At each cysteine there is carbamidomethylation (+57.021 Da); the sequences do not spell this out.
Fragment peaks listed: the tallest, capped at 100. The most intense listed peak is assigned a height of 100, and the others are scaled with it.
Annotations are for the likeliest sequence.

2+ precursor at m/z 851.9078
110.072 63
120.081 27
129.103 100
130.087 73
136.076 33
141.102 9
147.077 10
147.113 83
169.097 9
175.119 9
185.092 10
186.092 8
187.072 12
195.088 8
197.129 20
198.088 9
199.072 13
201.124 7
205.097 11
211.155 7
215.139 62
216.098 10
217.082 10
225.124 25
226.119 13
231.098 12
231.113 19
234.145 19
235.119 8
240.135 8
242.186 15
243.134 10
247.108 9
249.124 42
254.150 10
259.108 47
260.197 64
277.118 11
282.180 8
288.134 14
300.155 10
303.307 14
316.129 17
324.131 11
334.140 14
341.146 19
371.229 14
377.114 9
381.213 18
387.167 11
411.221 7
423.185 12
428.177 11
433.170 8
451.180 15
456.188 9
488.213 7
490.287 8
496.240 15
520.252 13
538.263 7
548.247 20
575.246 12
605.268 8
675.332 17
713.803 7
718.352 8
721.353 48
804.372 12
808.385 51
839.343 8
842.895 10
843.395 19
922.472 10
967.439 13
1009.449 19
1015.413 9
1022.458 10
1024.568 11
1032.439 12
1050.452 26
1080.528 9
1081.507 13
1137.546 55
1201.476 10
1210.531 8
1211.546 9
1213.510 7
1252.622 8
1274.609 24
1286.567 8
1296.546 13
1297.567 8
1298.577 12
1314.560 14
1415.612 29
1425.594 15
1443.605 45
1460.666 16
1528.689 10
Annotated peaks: y1-H2O at 129.103; y1 at 147.113; y1-NH3 at 130.087; y2 at 260.197; immonium H at 110.072; a2 at 215.139; y9 at 1137.546; b12 at 1443.605; immonium Y at 136.076; a12 at 1415.612; b9 at 1050.452; b2-H2O at 225.124; y10 at 1274.609; b5-H2O at 548.247; prec-NH3²⁺ at 843.395; y12 at 1460.666; y2-H2O at 242.186; b12-H2O at 1425.594; b11 at 1314.560; y3-H2O at 371.229; y7 at 967.439; b11-H2O at 1296.546; int(GE) at 187.072; b9-H2O at 1032.439; y6 at 804.372; int(TE) at 231.098; int(GEH) at 324.131; int(LYE(na)) at 428.177; prec-H2O²⁺ at 842.895; b3 at 300.155; b2 at 243.134; a9 at 1022.458; y8 at 1080.528; y4 at 490.287; int(HG) at 195.088; a11 at 1286.567; b7-H2O at 718.352; b6-H2O at 605.268; b10 at 1213.510
Plausible peptides:
1. ELGEHGLYEYTELK + a sodium ion in place of a proton (+21.982 Da) (site open)	probable
Measured neutral mass: 1701.801 Da

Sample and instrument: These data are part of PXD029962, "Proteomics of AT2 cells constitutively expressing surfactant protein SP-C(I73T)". This one is from Mus musculus. Sample conditions: strain: C57BL/6J; material: isolated lung alveolar type 2 cells; genotype: Sftpc I73T knock-in (I73T/CreERT). The proteins were cleaved with trypsin. Fragment spectra were generated by HCD and measured on Q Exactive HF.